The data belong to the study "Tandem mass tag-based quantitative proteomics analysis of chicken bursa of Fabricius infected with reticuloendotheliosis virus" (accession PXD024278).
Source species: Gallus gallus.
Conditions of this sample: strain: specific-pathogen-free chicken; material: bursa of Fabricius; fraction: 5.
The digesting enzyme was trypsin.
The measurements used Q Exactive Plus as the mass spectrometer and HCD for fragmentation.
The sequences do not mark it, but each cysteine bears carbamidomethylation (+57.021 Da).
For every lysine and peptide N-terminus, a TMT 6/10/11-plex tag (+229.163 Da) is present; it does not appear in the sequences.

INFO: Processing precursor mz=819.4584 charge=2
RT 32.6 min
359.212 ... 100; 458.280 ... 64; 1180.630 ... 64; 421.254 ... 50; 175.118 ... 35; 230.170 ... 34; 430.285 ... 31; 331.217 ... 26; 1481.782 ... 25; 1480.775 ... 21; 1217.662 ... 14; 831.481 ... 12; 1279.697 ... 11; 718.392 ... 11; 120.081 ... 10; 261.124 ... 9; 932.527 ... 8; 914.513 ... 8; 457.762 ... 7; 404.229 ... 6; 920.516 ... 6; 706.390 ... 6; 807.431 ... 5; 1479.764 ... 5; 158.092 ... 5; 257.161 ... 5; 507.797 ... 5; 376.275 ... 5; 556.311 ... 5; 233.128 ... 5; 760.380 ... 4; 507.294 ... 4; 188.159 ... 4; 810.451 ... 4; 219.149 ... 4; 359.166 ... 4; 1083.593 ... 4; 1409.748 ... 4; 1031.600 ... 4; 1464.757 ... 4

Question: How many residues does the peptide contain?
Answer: 12 amino acid residues.

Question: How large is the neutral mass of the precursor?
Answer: From (m/z − 1.00728) × 2 we get 1636.902 Da.

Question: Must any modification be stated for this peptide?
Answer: Nope.

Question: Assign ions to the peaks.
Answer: 120.081 (imm(F)), 158.092 (y1-NH3+), 175.118 (y1+), 230.170 (whole tag), 233.128 (int PY-CO), 257.161 (y2-NH3+), 261.124 (int PY), 331.217 (a1+), 359.212 (b1+), 421.254 (y3+), 430.285 (a2+), 458.280 (b2+), 706.390 (y6+), 718.392 (b4+), 807.431 (y7+), 810.451 (parent-H2O++), 831.481 (b5+), 914.513 (b6-H2O+), 920.516 (y8+), 932.527 (b6+), 1031.600 (b7+), 1083.593 (y9+), 1180.630 (y10+), 1217.662 (b9+), 1279.697 (y11+)

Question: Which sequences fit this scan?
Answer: EVPYLTVADFVR (very strong)

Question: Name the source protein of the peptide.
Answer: Inactive tyrosine-protein kinase PEAK1 (PEAK1, A0A8V0ZYR6), residues 1506 to 1517.